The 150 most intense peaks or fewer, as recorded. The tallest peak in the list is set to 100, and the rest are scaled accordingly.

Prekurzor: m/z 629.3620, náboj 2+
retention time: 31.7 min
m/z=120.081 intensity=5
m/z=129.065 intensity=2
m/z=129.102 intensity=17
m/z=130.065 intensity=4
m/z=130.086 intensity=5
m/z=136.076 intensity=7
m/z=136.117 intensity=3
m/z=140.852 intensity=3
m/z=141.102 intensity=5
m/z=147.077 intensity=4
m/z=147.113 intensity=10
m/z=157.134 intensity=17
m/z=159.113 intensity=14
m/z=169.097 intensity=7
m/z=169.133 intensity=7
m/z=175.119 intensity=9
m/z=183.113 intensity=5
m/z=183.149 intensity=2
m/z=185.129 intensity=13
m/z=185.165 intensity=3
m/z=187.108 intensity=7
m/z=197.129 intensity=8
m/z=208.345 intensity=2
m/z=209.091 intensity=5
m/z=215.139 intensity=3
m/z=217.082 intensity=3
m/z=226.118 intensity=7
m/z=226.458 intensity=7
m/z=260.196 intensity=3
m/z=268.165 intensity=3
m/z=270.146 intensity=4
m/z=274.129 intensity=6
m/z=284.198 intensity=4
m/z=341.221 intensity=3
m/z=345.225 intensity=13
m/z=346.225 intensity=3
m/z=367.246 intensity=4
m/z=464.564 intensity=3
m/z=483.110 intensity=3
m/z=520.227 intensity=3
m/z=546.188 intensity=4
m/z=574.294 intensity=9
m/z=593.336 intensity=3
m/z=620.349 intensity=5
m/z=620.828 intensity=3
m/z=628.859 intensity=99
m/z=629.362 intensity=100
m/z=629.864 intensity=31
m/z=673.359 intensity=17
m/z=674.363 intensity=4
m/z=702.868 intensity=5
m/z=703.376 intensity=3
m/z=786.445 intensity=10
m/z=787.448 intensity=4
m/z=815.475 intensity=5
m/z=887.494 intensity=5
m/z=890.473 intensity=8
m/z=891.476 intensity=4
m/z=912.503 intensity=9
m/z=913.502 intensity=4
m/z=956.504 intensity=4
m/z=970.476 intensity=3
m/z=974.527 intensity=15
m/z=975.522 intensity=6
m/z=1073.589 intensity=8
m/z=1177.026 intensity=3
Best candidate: AIVSTIVVNEGR, 99%
Calculated monoisotopic mass: 1256.7089 Da
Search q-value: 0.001
Observed mass: 1256.709 Da
Residues whose order the peaks leave open: A1-I2, V8-G11
Annotated peaks: 157.134 a2; 175.119 y1; 185.129 b2; 284.198 b3; 574.294 y5; 620.349 precursor-H2O++; 629.362 precursor++; 629.864 precursor++ isotope; 673.359 y6; 674.363 y6 isotope; 786.445 y7; 787.448 y7 isotope; 887.494 y8; 974.527 y9; 975.522 y9 isotope; 1073.589 y10

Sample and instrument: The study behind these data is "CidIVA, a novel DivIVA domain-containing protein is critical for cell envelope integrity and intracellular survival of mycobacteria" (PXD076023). Conditions of this sample: organism: Mycobacterium smegmatis; material: cell lysate immunoprecipitate; treatment: anti-FLAG pull-down; time: 12 h growth. Digested with trypsin. Instrument = orbitrap; fragmentation = HCD.